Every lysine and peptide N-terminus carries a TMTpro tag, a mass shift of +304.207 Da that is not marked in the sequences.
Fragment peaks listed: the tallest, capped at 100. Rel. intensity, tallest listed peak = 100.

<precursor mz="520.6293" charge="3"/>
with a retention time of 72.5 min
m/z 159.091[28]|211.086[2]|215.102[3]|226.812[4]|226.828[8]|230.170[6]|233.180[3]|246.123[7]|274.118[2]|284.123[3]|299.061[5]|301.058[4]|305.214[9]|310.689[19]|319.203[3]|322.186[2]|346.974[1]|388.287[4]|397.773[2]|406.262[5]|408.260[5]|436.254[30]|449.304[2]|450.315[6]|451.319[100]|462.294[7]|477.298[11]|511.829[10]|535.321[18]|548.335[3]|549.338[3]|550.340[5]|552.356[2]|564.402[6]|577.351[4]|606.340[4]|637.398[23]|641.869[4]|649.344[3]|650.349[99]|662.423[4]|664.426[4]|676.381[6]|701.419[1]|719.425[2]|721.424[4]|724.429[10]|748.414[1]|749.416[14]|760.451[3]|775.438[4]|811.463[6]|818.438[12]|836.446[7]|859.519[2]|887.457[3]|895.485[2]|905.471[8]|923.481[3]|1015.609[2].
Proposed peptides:
  MVDVSSWK, confident
PTMs: only the fixed ones
Share of listed intensity explained: 73%
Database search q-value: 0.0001
Protein: Oligoribonuclease (Bd1346, Q6MNB4)
Position in protein: 127-134
Precursor neutral mass: 1558.866 Da
Order not shown by the fragments: none
Ions assigned:
mz,ion
451.319,y1
637.398,y2
319.203,y2^2+
724.429,y3
811.463,y4
436.254,b1
535.321,b2
650.349,b3
749.416,b4
836.446,b5
923.481,b6
310.689,y2-NH3^2+
818.438,b5-H2O
905.471,b6-H2O
408.260,a1
721.424,a4
895.485,a6
215.102,VD internal
246.123,SW-CO internal
274.118,SW internal
159.091,imm W
305.214,whole tag

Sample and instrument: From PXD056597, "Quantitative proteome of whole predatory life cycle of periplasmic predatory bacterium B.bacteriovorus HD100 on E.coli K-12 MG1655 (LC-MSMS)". Source organism: Bdellovibrio bacteriovorus HD100. Conditions of this sample: strain: HD100 and K-12 MG1655; material: cell pellet; genotype: wild type; medium: Ca/HEPES buffer. Proteins were proteolysed with trypsin. Analysis was carried out on Orbitrap Fusion Lumos.